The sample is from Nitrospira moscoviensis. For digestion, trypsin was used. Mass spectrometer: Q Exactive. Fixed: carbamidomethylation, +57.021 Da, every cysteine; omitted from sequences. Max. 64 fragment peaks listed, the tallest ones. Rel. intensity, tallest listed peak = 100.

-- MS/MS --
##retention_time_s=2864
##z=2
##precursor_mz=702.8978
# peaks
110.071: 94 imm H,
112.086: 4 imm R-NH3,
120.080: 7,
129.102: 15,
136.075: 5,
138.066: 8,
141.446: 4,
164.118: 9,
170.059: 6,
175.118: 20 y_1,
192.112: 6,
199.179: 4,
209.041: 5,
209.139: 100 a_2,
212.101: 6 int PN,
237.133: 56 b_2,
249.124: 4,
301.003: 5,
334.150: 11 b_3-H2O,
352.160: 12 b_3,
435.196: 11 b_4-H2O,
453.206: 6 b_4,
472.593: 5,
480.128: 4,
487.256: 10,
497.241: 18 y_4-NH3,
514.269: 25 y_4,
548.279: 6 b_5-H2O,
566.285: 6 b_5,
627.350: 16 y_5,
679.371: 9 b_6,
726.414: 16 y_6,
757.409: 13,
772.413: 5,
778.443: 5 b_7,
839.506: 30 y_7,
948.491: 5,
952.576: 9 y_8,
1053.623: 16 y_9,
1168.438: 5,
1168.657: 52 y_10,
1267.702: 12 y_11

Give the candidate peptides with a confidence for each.
HVDTLLVIPNQR
Match probability: 0.99
Not ruled out: none found

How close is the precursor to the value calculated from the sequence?
Calc. m/z 702.9015, error -5.3 ppm.

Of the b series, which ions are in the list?
b2, b3, b4, b5, b6 and b7.

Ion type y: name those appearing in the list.
y1, y4, y5, y6, y7, y8, y9, y10 and y11.

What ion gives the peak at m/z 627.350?
Identity of m/z 627.350: y_5 - the last 5 residues (IPNQR), charge 1+.